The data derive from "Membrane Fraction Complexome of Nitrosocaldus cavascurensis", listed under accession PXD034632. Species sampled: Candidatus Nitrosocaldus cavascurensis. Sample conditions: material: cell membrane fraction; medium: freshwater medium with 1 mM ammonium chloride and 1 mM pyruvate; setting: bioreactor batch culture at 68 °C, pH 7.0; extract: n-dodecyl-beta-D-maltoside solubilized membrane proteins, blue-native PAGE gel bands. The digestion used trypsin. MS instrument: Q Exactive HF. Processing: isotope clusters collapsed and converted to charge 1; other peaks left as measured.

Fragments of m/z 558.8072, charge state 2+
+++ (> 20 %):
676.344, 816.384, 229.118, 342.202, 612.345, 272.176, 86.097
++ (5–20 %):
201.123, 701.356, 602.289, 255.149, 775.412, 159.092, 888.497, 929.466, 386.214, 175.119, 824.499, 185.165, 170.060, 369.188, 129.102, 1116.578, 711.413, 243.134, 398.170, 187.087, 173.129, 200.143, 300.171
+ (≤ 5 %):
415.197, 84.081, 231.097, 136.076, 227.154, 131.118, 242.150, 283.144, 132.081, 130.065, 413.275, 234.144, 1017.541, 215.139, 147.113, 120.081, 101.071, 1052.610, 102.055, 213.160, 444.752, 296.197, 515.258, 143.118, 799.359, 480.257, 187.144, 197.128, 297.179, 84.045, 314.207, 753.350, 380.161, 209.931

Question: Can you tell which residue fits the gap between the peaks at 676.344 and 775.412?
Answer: The gap is 99.068, which matches valine (V), residue mass 99.068.

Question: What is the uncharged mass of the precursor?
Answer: In daltons, 1115.600, from (m/z − 1.00728) × 2.

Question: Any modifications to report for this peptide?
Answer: Yes, this peptide carries oxidation on M7.

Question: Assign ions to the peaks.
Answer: 84.045 imm E-H2O, 84.081 imm K-NH3, 86.097 imm L/I, 102.055 imm E, 175.119 y1, 185.165 internal LV-CO, 197.128 internal VP, 201.123 a2, 213.160 internal LV, 215.139 internal EL-CO, 229.118 b2, 243.134 internal EL, 314.207 a3, 342.202 b3, 444.752 y7++, 612.345 y5-CH4SO, 676.344 y5, 711.413 y6-CH4SO, 775.412 y6, 824.499 y7-CH4SO, 888.497 y7, 1017.541 y8

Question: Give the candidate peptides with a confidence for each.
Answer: VELVPEM[Oxidation]KR (probable)

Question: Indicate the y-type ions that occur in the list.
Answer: y1, y5, y6, y7 and y8.

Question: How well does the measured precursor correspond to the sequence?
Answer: We calculate m/z 558.8077, so the error is -0.9 ppm.